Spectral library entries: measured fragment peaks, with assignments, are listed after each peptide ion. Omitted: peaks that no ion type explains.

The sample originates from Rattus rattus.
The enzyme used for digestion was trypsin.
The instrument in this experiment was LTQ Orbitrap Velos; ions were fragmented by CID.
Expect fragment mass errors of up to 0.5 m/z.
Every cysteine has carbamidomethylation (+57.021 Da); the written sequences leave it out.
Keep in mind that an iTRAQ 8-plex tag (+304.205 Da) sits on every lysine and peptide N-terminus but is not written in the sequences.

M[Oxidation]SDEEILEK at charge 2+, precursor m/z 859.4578
MZ:451.43, height:96, assignment:y1+
MZ:580.40, height:37, assignment:y2+
MZ:590.22, height:87, assignment:y7++
MZ:654.27, height:84, assignment:b3+
MZ:693.36, height:62, assignment:y3+
MZ:783.28, height:35, assignment:b4+
MZ:806.37, height:63, assignment:y4+
MZ:912.17, height:52, assignment:b5+
MZ:935.32, height:35, assignment:y5+
MZ:1064.30, height:93, assignment:y6+
MZ:1065.24, height:72, assignment:y6+ M+1
MZ:1266.89, height:81, assignment:y8+
MZ:1267.79, height:100, assignment:b8+
MZ:1268.75, height:44, assignment:b8+ M+1
Estimated confidence: 0.99

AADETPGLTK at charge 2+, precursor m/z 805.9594
MZ:376.33, height:35, assignment:b1+
MZ:451.38, height:24, assignment:y1+
MZ:552.33, height:12, assignment:y2+
MZ:562.34, height:100, assignment:b3+
MZ:691.37, height:34, assignment:b4+
MZ:722.54, height:11, assignment:y4+
MZ:774.53, height:68, assignment:b5-H2O+
MZ:775.43, height:17, assignment:b5-H2O+ M+1
MZ:819.56, height:62, assignment:y5+
MZ:820.64, height:12, assignment:y5+ M+1
MZ:920.67, height:14, assignment:y6+
MZ:1031.58, height:25, assignment:a8+ or y7-H2O+
MZ:1049.67, height:50, assignment:y7+
MZ:1050.57, height:12, assignment:y7+ M+1
MZ:1059.71, height:23, assignment:b8+
MZ:1164.79, height:16, assignment:y8+
MZ:1165.64, height:12, assignment:y8+ M+1
MZ:1235.63, height:37, assignment:y9+
MZ:1236.74, height:22, assignment:y9+ M+1
Estimated confidence: 0.99

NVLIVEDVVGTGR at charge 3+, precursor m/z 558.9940
MZ:232.17, height:7, assignment:y2+
MZ:333.29, height:16, assignment:y3+
MZ:390.30, height:80, assignment:y4+
MZ:422.47, height:22, assignment:b5++
MZ:457.36, height:7, assignment:y9-H2O++
MZ:466.43, height:4, assignment:y9++
MZ:471.32, height:21, assignment:y5-H2O+
MZ:486.95, height:10, assignment:b6++
MZ:489.30, height:38, assignment:y5+
MZ:518.33, height:16, assignment:b2+
MZ:570.34, height:10, assignment:y6-H2O+ or y11-H2O++
MZ:588.37, height:5, assignment:y6+
MZ:594.00, height:90, assignment:b8++
MZ:631.45, height:21, assignment:b3+
MZ:632.47, height:3, assignment:b3+ M+1
MZ:643.56, height:100, assignment:b9++
MZ:672.13, height:31, assignment:b10++
MZ:685.44, height:8, assignment:y7-H2O+
MZ:703.42, height:10, assignment:y7+
MZ:722.64, height:23, assignment:b11++
MZ:744.55, height:38, assignment:b4+
MZ:745.50, height:8, assignment:b4+ M+1
MZ:814.47, height:7, assignment:y8-H2O+
MZ:832.50, height:7, assignment:y8+
MZ:843.61, height:12, assignment:b5+
MZ:844.59, height:3, assignment:b5+ M+1
MZ:931.56, height:4, assignment:y9+
MZ:1087.66, height:22, assignment:b7+
MZ:1088.64, height:7, assignment:b7+ M+1
MZ:1186.70, height:4, assignment:b8+
Estimated confidence: 0.99